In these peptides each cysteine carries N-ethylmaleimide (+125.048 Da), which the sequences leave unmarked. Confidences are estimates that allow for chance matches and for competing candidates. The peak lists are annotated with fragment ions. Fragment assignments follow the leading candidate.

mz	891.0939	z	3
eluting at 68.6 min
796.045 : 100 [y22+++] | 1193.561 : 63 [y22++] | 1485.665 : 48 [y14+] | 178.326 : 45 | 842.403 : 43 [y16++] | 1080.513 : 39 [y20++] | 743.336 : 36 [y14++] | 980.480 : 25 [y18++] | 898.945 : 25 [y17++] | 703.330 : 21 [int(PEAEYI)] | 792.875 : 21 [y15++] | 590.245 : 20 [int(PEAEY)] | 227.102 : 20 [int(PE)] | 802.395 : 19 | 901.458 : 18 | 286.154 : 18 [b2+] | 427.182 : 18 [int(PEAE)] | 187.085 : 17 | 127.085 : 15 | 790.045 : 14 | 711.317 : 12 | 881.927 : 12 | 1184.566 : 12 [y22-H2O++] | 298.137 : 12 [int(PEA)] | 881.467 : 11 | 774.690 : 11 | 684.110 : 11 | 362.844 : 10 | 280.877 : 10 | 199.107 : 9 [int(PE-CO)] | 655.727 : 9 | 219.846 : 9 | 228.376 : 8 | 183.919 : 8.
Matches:
1. VWPEAEYIVVPDAGHSAM[Oxidation]EQGIEK 0.90
Formula: C119H179N29O39S
Theoretical neutral mass: 2670.2636 Da
Precursor mass error: -1.4 ppm
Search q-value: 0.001

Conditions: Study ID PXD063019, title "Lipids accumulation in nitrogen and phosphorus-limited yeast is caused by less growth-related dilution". Organisms in this study: Yarrowia lipolytica and Rhodotorula toruloides. Experimental condition: strain: IFO0880; material: cells; method: label-free data-dependent acquisition, Orbitrap Fusion Lumos. Peptides were produced with trypsin as the protease. Precursor fragmentation: HCD.